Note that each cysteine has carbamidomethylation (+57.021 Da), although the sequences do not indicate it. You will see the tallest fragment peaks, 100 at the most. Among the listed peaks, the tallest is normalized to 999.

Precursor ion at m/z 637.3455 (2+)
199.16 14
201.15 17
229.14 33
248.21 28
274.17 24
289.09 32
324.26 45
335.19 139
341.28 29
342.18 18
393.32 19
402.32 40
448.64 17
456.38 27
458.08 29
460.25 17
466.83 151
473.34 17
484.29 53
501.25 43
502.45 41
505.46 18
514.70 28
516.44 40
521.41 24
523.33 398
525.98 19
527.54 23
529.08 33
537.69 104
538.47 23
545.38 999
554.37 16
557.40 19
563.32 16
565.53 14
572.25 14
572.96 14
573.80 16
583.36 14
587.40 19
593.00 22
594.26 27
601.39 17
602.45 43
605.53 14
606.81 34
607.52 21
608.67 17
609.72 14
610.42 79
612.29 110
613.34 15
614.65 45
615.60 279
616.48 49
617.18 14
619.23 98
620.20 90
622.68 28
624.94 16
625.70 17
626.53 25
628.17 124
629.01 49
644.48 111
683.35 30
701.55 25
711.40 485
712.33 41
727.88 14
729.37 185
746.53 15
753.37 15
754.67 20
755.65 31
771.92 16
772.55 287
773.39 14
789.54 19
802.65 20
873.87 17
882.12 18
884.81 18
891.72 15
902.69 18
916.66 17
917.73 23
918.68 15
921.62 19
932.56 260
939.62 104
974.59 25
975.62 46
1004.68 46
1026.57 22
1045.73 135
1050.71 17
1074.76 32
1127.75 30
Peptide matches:
  EVLCQVPISTK [99%]
Mods: only the fixed ones
Elemental formula: C55H96N14O18S
Calculated mass: 1272.6748 Da
Share of listed intensity explained: 60%
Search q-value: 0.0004
Protein match: Malonate-semialdehyde dehydrogenase (iolA, P42412)
Residues: 33-43
Protein's organism: Bacillus subtilis
Stretches of unproven order: E1-V2, P7-I8, T10-K11
Fragment annotation: b2 (229.14); y2 (248.21); b3-H2O (324.26); y3 (335.19); y8^2 (466.83); b4-H2O (484.29); y9^2 (523.33); y5 (545.38); b5-H2O (612.29); y6-H2O (626.53); p-H2O^2 (628.17); y6 (644.48); b6-H2O (711.40); b6 (729.37); y7 (772.55); y7 iso1 (773.39); y8 (932.56); b8 (939.62); b9 (1026.57); y9 (1045.73)

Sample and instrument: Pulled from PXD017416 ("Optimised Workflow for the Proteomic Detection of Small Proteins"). This one is from Bacillus subtilis subsp. subtilis str. 168. Sample details: strain: 168 trp+; material: cells; extract: Lys-C digest; method: LTQ Orbitrap Elite, CID. Fragmentation used: CID. Low-resolution MS/MS; allow 0.5 m/z on fragment masses.